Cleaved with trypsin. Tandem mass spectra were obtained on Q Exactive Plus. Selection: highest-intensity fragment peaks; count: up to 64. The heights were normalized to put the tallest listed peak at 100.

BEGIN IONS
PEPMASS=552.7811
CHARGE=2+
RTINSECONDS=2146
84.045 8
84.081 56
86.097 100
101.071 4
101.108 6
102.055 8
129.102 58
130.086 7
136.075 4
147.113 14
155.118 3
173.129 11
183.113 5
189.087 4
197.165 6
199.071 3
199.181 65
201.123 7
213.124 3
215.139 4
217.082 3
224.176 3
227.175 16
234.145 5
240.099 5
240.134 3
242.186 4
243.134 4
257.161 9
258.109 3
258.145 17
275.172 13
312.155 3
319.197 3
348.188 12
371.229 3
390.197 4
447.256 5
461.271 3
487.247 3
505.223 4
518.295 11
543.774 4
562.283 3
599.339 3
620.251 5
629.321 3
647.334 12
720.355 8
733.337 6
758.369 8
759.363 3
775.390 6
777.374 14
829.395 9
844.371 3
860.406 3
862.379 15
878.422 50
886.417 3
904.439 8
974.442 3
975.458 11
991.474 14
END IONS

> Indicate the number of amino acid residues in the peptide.
It has 10 residues.

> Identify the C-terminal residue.
The residue is lysine (K).

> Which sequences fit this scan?
LSEQEGINSK (prob. 99%)

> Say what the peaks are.
84.045 (imm(E-H2O)), 84.081 (imm(K-NH3)), 86.097 (imm(L/I)), 101.071 (imm(Q)), 101.108 (imm(K)), 102.055 (imm(E)), 129.102 (y_1-H2O), 130.086 (y_1-NH3), 147.113 (y_1), 173.129 (a_2), 183.113 (b_2-H2O), 201.123 (b_2), 234.145 (y_2), 312.155 (b_3-H2O), 348.188 (y_3), 461.271 (y_4), 518.295 (y_5), 543.774 (parent-H2O 2+), 629.321 (y_6-H2O), 647.334 (y_6), 758.369 (y_7-NH3), 775.390 (y_7), 886.417 (y_8-H2O), 904.439 (y_8), 974.442 (y_9-NH3), 991.474 (y_9)
Likely interfering peptide: KLEIDDDQK [z=2] - 242.186 (b_2), 275.172 (y_2), 371.229 (b_3), 390.197 (y_3), 505.223 (y_4), 599.339 (b_5), 620.251 (y_5), 733.337 (y_6), 829.395 (b_7), 862.379 (y_7), 975.458 (y_8)